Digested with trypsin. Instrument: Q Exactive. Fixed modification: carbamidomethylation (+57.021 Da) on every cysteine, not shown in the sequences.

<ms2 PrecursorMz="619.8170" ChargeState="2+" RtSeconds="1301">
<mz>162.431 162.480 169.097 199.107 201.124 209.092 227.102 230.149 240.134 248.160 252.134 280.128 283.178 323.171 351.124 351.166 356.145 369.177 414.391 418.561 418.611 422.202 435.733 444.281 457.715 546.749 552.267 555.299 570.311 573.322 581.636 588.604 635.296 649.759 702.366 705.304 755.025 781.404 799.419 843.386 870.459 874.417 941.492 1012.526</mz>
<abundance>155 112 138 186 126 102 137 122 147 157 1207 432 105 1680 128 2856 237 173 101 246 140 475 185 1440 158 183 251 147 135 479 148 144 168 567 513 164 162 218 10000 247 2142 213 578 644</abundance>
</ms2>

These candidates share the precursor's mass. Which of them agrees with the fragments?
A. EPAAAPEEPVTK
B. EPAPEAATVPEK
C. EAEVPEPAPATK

EPAAAPEEPVTK, choice A.

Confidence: 0.99
Ions assigned:
799.419  y7
351.166  b4-H2O
870.459  y8
444.281  y4
1012.526  y10
941.492  y9
702.366  y6
573.322  y5
422.202  b5-H2O
280.128  b3-H2O
552.267  int PEEPV
356.145  int PEE
781.404  y7-H2O
199.107  a2
435.733  y8^2
369.177  b4
248.160  y2
240.134  int PAA
555.299  y11^2
169.097  int PA
227.102  b2
201.124  int VT
230.149  y2-H2O
209.092  b2-H2O